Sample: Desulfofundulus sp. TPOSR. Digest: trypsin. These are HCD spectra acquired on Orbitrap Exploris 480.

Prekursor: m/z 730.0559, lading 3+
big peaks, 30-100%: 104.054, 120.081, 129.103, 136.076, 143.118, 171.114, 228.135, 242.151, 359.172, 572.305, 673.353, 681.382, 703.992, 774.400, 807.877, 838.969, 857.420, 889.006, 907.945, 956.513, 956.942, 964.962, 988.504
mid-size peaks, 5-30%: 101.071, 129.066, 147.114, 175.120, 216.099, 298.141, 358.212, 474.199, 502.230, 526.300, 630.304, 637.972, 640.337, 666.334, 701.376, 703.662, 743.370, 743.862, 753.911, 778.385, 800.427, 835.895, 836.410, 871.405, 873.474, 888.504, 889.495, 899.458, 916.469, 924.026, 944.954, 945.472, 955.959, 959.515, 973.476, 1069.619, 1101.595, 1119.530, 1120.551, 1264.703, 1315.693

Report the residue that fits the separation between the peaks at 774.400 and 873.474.
The spacing of 99.074 matches valine (V), whose residue mass is 99.068.

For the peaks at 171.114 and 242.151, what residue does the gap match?
They sit 71.037 apart, and that matches alanine (A) (residue mass 71.037).

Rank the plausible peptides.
{"GLAEMLKGGVIMDVTTPEQAK": "99%"}

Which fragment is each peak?
- y7, 774.400
- y5, 572.305
- b10, 956.513
- y9, 988.504
- a2, 143.118
- y1-H2O, 129.103
- y6, 673.353
- b2, 171.114
- imm M, 104.054
- b3, 242.151
- b11, 1069.619
- y10, 1119.530
- y8, 873.474
- b13, 1315.693
- y12^2, 666.334
- b8, 800.427
- imm Q, 101.071
- y1, 147.114
- b11-H2O^2, 526.300
- b5, 502.230

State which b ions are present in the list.
b2, b3, b5, b8, b10, b11 and b13.

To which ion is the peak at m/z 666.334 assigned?
m/z 666.334 is due to y12^2, that is, the last 12 residues (VIMDVTTPEQAK), charge 2+.

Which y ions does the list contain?
y1, y5, y6, y7, y8, y9, y10 and y12.

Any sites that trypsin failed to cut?
The peptide has 1, after K7.